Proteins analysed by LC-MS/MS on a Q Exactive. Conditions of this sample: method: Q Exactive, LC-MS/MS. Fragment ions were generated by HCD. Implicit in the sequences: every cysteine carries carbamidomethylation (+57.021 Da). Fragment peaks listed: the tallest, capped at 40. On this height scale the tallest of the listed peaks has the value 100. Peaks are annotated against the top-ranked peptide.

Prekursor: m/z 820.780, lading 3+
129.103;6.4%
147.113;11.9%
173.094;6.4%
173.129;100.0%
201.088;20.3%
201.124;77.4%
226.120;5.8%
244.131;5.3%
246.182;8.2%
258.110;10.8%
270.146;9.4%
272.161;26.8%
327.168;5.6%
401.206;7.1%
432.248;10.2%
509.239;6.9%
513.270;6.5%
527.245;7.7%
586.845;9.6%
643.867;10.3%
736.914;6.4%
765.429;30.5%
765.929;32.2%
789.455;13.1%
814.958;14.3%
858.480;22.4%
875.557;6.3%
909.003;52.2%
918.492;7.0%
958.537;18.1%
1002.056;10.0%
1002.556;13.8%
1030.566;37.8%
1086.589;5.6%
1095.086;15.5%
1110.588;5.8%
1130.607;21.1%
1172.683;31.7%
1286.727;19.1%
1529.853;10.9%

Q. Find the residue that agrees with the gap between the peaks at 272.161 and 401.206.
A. The observed gap, 129.045, agrees with the residue mass of glutamate (E), 129.043.

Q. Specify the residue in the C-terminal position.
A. K = lysine.

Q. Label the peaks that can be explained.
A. 147.113 is y1 +K | 246.182 is y2 +V | 875.557 is y7 | 1172.683 is y10 +PAE | 586.845 is y10^2+ | 1286.727 is y11 +N | 643.867 is y11^2+ | 736.914 is y13^2+ +SV | 1529.853 is y14 +G | 765.429 is y14^2+ | 814.958 is y15^2+ +V | 858.480 is y16^2+ +S | 909.003 is y17^2+ +T | 958.537 is y18^2+ +V | 1002.056 is y19^2+ +S | 1030.566 is y20^2+ +G | 1095.086 is y21^2+ +E | 1130.607 is y22^2+ +A | 201.124 is b2 +SL | 272.161 is b3 +A | 401.206 is b4 +E | 129.103 is y1-18 | 527.245 is b6-18 | 173.129 is a2 | 173.094 is int AE-28 | 201.088 is int AE | 226.120 is int GSV-18 | 244.131 is int GSV | 258.110 is int AEG | 765.929 is y14^2+ iso1 | 1002.556 is y19^2+ iso1

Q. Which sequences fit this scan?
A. SLAEGSVTSVGSVNPAENFRVLVK (high, 99%)

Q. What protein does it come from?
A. X-ray repair cross-complementing protein 5 (XRCC5, P13010), residues 580 to 603.

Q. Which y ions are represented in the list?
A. y1, y2, y7, y10, y11, y13, y14, y15, y16, y17, y18, y19, y20, y21 and y22.